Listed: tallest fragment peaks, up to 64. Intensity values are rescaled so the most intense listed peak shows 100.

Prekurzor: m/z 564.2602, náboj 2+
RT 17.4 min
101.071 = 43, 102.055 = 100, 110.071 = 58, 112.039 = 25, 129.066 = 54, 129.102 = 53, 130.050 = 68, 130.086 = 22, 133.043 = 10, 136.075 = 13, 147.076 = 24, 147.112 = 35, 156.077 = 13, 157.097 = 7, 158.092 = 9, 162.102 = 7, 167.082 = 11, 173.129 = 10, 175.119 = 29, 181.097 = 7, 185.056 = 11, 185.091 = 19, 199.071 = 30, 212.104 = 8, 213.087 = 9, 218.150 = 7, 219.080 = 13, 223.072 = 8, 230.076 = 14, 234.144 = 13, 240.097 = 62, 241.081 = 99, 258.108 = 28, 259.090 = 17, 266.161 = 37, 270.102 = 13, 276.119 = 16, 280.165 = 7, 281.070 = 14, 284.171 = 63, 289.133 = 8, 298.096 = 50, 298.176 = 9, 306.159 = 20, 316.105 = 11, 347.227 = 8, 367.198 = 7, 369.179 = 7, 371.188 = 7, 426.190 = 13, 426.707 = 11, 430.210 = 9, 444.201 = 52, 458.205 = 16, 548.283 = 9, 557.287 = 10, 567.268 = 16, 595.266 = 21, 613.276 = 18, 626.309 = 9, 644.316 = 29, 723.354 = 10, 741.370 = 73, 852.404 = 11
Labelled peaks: y1 at 147.112 | y2 at 284.171 | y3 at 444.201 | y4 at 557.287 | y5 at 644.316 | y6 at 741.370 | y6^2+ at 371.188 | b1 at 130.050 | b2 at 259.090 | y1-H2O at 129.102 | y1-NH3 at 130.086 | y2-H2O at 266.161 | y3-H2O at 426.190 | y5-H2O at 626.309 | y6-H2O at 723.354 | y7-NH3 at 852.404 | y7-NH3^2+ at 426.707 | b2-H2O at 241.081 | a1 at 102.055 | int PS-CO at 157.097 | int PS-H2O at 167.082 | int PS at 185.091 | int EQ-H2O at 240.097 | int EQ at 258.108 | int C[Carbamidomethyl]H-CO at 270.102 | int PSI-H2O at 280.165 | int C[Carbamidomethyl]H at 298.096 | int PSI at 298.176 | int PSIC[Carbamidomethyl] at 458.205 | int PSIC[Carbamidomethyl]H at 595.266 | imm Q at 101.071 | imm H at 110.071 | imm C(cam) at 133.043
Candidate sequences:
1. [Acetyl]-SEQPSIC[Carbamidomethyl]HK [99%]
Elemental formula: C46H74N14O17S
Theoretical neutral mass: 1126.5077 Da
Error: -1.6 ppm
Explained intensity: 71%
Bonds covered: 8 of 8
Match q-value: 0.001
Protein match: MIP06432p1 (Dmel\CG34325, Q9VXC1)
Measured neutral mass: 1126.506 Da
Residues the ladder does not order: none

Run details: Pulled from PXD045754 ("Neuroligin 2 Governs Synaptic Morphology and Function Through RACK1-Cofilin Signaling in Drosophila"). The biological material was derived from Drosophila melanogaster. Conditions of this sample: extract: affinity pull-down. Peptides were generated by digestion with trypsin. MS/MS on Q Exactive, fragmentation by HCD.